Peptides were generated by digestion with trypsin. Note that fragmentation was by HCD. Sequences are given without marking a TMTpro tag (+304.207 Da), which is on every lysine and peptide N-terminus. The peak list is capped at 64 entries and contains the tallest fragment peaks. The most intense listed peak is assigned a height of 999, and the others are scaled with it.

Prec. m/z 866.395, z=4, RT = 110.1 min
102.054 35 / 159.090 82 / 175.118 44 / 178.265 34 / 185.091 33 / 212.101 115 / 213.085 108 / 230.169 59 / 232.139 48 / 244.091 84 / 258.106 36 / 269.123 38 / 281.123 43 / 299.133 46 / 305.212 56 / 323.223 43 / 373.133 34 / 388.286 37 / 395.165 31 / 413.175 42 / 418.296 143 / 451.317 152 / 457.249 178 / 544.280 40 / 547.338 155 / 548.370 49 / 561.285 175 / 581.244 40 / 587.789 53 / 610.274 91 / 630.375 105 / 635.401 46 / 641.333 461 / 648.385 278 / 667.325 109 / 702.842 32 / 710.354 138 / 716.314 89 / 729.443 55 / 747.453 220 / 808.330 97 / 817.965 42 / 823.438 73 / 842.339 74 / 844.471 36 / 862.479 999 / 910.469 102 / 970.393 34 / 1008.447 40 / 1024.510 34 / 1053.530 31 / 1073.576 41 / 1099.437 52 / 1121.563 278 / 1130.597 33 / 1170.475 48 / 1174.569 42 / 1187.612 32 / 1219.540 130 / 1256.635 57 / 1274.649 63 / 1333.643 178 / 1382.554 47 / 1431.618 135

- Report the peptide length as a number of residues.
  The peptide is 31 residues long.

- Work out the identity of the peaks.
  immonium E = 102.054 | immonium W = 159.090 | y1 = 175.118 | internal PS = 185.091 | internal PN = 212.101 | internal DP = 213.085 | y2 = 232.139 | internal DQ = 244.091 | internal QE = 258.106 | internal PGGG = 269.123 | internal PNS-18 = 281.123 | internal PNS = 299.133 | whole tag = 305.212 | internal DQE = 373.133 | internal PGGGGS = 413.175 | b1 = 418.296 | y4 = 457.249 | y5 = 544.280 | b2 = 547.338 | y11-98^2 = 561.285 | y11^2 = 610.274 | b3-18 = 630.375 | y6 = 641.333 | b3 = 648.385 | y13-98^2 = 667.325 | y14-98^2 = 702.842 | y7-98 = 710.354 | y13^2 = 716.314 | b4-18 = 729.443 | b4 = 747.453 | y7 = 808.330 | y8-98 = 823.438 | b5-18 = 844.471 | b5 = 862.479 | y9-98 = 910.469 | y9 = 1008.447 | y10-98 = 1024.510 | b8 = 1073.576 | y11-98 = 1121.563 | b9 = 1130.597 | b10 = 1187.612 | y11 = 1219.540 | b11-18 = 1256.635 | b11 = 1274.649 | y13-98 = 1333.643 | y13 = 1431.618

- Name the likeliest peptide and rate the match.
  LETVDPGGGGSWGADQEAPDPNSLS(ph)PSPQGR
Estimated probability: 99%

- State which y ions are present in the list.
  y1, y2, y4, y5, y6, y7, y9, y11 and y13.